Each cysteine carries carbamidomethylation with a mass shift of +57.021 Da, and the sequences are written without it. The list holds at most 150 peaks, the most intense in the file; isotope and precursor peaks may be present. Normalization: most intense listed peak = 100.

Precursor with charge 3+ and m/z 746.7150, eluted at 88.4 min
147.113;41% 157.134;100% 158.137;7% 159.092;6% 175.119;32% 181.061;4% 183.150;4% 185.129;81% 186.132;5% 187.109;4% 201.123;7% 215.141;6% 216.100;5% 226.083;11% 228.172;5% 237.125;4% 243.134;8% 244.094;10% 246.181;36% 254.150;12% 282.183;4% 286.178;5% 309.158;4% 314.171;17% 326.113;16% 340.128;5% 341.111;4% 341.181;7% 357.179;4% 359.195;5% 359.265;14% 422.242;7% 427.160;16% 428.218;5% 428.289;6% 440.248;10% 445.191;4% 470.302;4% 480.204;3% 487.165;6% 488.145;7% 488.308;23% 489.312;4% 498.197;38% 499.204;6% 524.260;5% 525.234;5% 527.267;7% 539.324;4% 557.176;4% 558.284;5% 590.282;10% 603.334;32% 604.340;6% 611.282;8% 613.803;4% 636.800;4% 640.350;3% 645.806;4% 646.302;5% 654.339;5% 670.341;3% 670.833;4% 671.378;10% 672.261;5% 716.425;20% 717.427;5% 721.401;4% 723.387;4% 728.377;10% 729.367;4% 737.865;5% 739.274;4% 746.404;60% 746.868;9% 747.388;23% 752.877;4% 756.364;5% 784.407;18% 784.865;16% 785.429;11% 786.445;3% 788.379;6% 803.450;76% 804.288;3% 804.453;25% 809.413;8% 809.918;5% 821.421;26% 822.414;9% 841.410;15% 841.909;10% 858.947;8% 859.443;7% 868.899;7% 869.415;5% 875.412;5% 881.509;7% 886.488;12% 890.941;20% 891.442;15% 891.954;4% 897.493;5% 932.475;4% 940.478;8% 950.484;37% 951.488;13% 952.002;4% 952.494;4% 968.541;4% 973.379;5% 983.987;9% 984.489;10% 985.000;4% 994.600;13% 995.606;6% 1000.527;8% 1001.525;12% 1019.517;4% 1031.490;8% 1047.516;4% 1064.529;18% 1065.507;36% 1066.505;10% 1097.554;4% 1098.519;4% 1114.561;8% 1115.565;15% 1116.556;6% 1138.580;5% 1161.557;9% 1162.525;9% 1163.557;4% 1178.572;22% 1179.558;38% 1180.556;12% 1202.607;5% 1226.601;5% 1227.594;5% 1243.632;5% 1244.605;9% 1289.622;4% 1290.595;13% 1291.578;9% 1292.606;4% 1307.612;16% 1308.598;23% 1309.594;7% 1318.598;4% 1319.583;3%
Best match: GTISVVLGGDHSM[Oxidation]AIGSISGHAR
Conf.: 0.99
Also possible: nothing close
Modified residues: oxidation on M13
Calculated mass: 2237.1223 Da
Matched intensity: 16%
Bonds covered: 15 of 22
From protein: Arginase-1 (Arg1, P07824)
Taxon: Rattus norvegicus
Precursor neutral mass: 2237.123 Da
Residues whose order the peaks leave open: G1-I3, G9-D10, G16-S17, S19-A22
Fragment ions: 175.119 y1; 527.267 y5; 640.350 y6; 784.407 y8; 897.493 y9; 968.541 y10; 1115.565 y11; 558.284 y11++; 1202.607 y12; 670.341 y13++; 756.364 y15++; 784.865 y16++; 841.410 y17++; 890.941 y18++; 940.478 y19++; 983.987 y20++; 359.195 b4; 1097.554 y11-H2O; 809.413 y17-CH4SO++; 858.947 y18-CH4SO++; 254.150 b3-H2O; 341.181 b4-H2O; 440.248 b5-H2O; 539.324 b6-H2O; 809.918 y17-CH4SO++ 13C; 841.909 y17++ 13C; 859.443 y18-CH4SO++ 13C; 891.442 y18++ 13C; 984.489 y20++ 13C

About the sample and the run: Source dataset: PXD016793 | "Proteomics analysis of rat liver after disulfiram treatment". Origin (species): Rattus norvegicus. The sample: strain: Sprague-Dawley; material: liver; treatment: none (standard diet alone); dose: 0 mg/kg body weight; medium: standard diet; time: 12 weeks. Protease used: trypsin. Peptides were fragmented with HCD and the spectra were recorded on Q Exactive.